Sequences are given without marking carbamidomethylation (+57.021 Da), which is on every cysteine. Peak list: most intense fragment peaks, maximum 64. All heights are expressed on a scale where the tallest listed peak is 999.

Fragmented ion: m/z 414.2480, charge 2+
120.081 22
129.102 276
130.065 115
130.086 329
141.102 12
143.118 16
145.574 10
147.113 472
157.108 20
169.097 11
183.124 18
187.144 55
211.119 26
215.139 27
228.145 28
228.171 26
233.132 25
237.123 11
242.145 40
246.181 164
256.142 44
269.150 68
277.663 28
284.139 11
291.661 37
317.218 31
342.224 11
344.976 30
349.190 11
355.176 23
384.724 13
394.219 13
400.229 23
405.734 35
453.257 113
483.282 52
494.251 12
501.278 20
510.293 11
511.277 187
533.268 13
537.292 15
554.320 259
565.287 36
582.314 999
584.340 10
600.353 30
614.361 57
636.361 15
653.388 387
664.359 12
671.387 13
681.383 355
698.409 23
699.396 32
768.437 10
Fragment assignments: {"y(1)-H2O": 129.102, "y(1)-NH3": 130.086, "internal AP-CO": 141.102, "y(1)": 147.113, "internal AP": 169.097, "b(2)-NH3": 211.119, "b(2)": 228.145, "y(2)-H2O": 228.171, "y(2)": 246.181, "b(4)++": 256.142, "internal PW": 284.139, "b(5)++": 291.661, "y(3)": 317.218, "internal APW": 355.176, "p-NH3++": 405.734, "a(4)": 483.282, "b(4)-NH3": 494.251, "b(4)": 511.277, "a(5)": 554.320, "b(5)-NH3": 565.287, "b(5)": 582.314, "y(5)": 600.353, "a(6)": 653.388, "b(6)-NH3": 664.359, "y(6)": 671.387, "b(6)": 681.383}
Rank 1: RAPWAVK, probability 99%
Modified residues: none; Calculated monoisotopic mass: 826.4814 Da; Mass error: +0.1 ppm; Explained intensity: 81%; Backbone bonds with an ion: 5 of 6; Protein match: 60s ribosomal protein l31 (A0A0F7SMD5); Organism: Phaffia rhodozyma

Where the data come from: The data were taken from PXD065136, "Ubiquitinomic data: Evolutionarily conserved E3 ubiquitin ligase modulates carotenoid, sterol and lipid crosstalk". Organism(s): Phaffia rhodozyma. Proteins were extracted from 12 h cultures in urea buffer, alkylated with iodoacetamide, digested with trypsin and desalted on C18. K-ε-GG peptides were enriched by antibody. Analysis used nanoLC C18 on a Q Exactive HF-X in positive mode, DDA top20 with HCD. The sample: strain: CBS 6938; genotype: wild type; material: cells; time: 12 h culture; extract: K-ε-GG ubiquitin remnant peptide enrichment. Protease used: trypsin. MS/MS on Q Exactive HF-X, fragmentation by HCD.